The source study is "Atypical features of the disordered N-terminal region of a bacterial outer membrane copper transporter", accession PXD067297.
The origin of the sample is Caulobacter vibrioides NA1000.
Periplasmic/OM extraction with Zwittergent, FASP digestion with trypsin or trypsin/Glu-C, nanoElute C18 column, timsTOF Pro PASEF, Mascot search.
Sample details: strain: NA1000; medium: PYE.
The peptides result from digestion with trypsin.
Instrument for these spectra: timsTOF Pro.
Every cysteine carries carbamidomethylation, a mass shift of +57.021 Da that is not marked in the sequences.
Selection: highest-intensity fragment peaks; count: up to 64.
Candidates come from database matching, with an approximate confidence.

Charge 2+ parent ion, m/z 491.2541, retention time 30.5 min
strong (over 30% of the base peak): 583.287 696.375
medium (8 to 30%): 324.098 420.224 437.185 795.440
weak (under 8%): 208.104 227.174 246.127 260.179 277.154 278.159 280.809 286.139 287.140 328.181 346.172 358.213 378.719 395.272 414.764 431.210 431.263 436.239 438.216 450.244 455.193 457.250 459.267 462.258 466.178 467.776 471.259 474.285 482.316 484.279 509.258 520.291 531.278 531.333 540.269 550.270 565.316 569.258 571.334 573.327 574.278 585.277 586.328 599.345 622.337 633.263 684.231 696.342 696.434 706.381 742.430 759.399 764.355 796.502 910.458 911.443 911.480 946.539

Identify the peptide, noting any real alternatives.
ADVLYCLK
Assignment confidence: high, 99%

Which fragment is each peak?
{"internal-LY": 277.15, "b3": 286.14, "internal-YC": 324.10, "y3": 420.22, "internal-LYC": 437.19, "internal-LYCL": 550.27, "y4": 583.29, "y5": 696.38, "y6": 795.44, "y7": 910.46}

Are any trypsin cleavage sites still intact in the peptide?
None.

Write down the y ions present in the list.
y3, y4, y5, y6 and y7.